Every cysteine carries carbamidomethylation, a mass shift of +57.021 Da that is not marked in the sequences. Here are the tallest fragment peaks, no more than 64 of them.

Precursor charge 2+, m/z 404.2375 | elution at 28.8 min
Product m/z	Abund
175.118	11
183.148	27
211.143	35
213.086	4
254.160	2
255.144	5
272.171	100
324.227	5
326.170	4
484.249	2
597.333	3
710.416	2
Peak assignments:
- 272.171: y2
- 211.143: b2
- 183.148: a2
- 175.118: y1
- 324.227: b3
- 255.144: y2-NH3
- 326.170: int(LPD)
- 213.086: int(PD)
- 597.333: y5
- 254.160: y2-H2O
- 484.249: y4
- 710.416: y6
Top candidate: PLLPDPR, 0.90
Modifications: none | Formula: C37H62N10O10 | Monoisotopic mass: 806.4650 Da | Error: -5.7 ppm | Matched intensity: 100% | Order not fixed by the main ion series: P4-D5

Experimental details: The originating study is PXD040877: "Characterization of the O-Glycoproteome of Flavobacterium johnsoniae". The sample material stems from Flavobacterium johnsoniae UW101. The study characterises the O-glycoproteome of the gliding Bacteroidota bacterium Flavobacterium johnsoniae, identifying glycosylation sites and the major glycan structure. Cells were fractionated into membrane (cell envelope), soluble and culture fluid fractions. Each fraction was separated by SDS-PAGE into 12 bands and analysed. The sample: strain: UW101; material: soluble fraction; extract: SDS-PAGE gel bands, trypsin digest. Protein cleavage by trypsin. The mass spectrometer was Orbitrap Fusion Lumos.